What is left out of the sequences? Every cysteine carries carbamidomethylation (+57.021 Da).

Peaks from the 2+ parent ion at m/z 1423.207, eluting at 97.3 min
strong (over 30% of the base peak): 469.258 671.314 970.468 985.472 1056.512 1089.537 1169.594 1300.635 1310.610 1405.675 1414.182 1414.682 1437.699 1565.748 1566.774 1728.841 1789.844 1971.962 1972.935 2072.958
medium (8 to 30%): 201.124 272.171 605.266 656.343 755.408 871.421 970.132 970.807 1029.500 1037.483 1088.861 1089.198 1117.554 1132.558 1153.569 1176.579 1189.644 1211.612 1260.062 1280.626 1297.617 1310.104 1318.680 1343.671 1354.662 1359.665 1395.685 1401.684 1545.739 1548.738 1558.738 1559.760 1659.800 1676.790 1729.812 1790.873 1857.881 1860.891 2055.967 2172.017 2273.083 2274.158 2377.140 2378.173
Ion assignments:
m/z 201.124: int TV
m/z 469.258: y3
m/z 656.343: b6-H2O
m/z 671.314: y5
m/z 755.408: b7-H2O
m/z 871.421: y7
m/z 985.472: y8
m/z 1056.512: y9
m/z 1117.554: b10
m/z 1169.594: y10
m/z 1280.626: b11
m/z 1300.635: y11
m/z 1310.104: y22(2+)
m/z 1310.610: y22(2+)+i
m/z 1414.182: p-H2O(2+)
m/z 1414.682: p-NH3(2+)
m/z 1437.699: y12
m/z 1545.739: b13
m/z 1548.738: y13-NH3
m/z 1565.748: y13
m/z 1676.790: b14
m/z 1728.841: y14
m/z 1789.844: b15
m/z 1857.881: y15
m/z 1860.891: b16
m/z 2072.958: y17
m/z 2172.017: y18
m/z 2273.083: y19
m/z 2377.140: b21
ID: LLTNMTVTNEYQHMLANSISDFFR
Reliability: 0.90
Next best: none
PTMs: none | Formula: C125H193N33O39S2 | Calculated monoisotopic mass: 2844.3575 Da | Organism: Homo sapiens | Residues whose order the peaks leave open: T3-M5, T8-N9, S18-I19, S20-D21, F22-R24

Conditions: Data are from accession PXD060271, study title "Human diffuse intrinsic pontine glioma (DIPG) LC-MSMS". The sample was sourced from Homo sapiens. Enzyme used for proteolysis: trypsin. For these measurements the instrument was Q Exactive HF and fragmentation was done by HCD.